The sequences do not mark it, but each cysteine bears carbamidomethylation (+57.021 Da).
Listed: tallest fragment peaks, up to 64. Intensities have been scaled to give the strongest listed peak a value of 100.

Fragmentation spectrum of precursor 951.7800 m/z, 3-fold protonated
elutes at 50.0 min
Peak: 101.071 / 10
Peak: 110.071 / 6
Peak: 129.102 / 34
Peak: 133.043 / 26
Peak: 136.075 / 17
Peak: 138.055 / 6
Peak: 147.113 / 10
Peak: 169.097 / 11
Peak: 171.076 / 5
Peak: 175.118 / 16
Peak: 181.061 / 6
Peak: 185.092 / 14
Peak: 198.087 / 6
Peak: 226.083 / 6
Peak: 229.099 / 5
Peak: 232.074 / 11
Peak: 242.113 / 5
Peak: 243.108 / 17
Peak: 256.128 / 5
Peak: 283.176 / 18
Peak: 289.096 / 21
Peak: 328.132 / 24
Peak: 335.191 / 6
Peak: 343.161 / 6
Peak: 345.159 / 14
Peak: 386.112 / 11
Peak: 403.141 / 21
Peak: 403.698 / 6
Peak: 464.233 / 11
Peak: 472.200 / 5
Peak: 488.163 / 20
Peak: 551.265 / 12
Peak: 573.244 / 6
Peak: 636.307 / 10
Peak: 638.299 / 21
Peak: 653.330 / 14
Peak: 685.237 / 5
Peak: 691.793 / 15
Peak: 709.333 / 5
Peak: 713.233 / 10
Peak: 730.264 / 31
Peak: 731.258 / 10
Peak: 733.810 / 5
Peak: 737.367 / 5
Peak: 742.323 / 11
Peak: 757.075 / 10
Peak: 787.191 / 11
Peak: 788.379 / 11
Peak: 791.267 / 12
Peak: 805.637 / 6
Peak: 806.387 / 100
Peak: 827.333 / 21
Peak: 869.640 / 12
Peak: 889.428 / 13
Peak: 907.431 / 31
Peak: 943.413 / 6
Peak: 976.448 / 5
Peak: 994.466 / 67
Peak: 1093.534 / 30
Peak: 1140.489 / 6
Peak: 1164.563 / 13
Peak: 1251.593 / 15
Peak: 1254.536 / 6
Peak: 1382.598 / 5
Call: CIACQNPGKQNQTTSAVSTPASSETSK picked at isotope +1
Match probability: 90%
Modifications: only the fixed ones; Bond coverage: 13 of 26; Protein match: E3 SUMO-protein ligase RanBP2 (RANBP2, P49792); Organism: Homo sapiens; Stretches of unproven order: C1-A3, C4-T14, T25-S26
Fragment annotation:
806.387,y8
994.466,y10
129.102,y1-H2O
730.264,b6-NH3
907.431,y9
1093.534,y11
133.043,a1
638.299,y6
403.141,int CQN
289.096,int CQ
283.176,int PGK
243.108,int QN
691.793,b12-NH3 2+
1251.593,y13
653.330,int PGKQNQ
345.159,b3
889.428,y9-H2O
1164.563,y12
551.265,y5
788.379,y8-H2O
232.074,int AC
169.097,int PA
464.233,y4
742.323,b13-NH3 2+
101.071,immonium Q
147.113,y1
403.698,y8 2+
1140.489,b10-NH3
1254.536,b11-NH3
335.191,y3
343.161,int PASS
976.448,y10-H2O
472.200,int PASSE
256.128,int PAS
1382.598,b12-NH3
709.333,y7

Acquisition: Sample species: Homo sapiens. Sample details: material: peripheral blood mononuclear cells; treatment: inflammatory stimulation; extract: nuclear proteins; method: Q Exactive LC-MS/MS. Protease used: trypsin. Ions fragmented via HCD.